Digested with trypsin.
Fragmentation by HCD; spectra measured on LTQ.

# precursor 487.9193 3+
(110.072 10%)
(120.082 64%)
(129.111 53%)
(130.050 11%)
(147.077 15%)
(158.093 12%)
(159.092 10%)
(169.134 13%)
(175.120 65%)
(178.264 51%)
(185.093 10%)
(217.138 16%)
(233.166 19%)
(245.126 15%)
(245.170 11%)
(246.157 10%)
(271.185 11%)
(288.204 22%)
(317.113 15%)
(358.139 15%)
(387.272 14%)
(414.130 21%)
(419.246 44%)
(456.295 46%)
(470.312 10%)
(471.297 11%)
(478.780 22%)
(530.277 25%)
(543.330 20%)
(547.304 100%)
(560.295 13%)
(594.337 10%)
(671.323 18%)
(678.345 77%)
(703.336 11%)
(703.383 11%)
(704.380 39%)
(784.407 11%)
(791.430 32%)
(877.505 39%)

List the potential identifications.
GPMVQSALMQMLR (99%)

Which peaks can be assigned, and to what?
175.120 -> y1; 288.204 -> y2; 419.246 -> y3; 547.304 -> y4; 678.345 -> y5; 791.430 -> y6; 671.323 -> b7; 784.407 -> b8; 158.093 -> y1-17; 530.277 -> y4-17

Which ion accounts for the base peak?
The annotation at m/z 547.304 is y4, which stands for the last 4 residues (QMLR), charge 1+.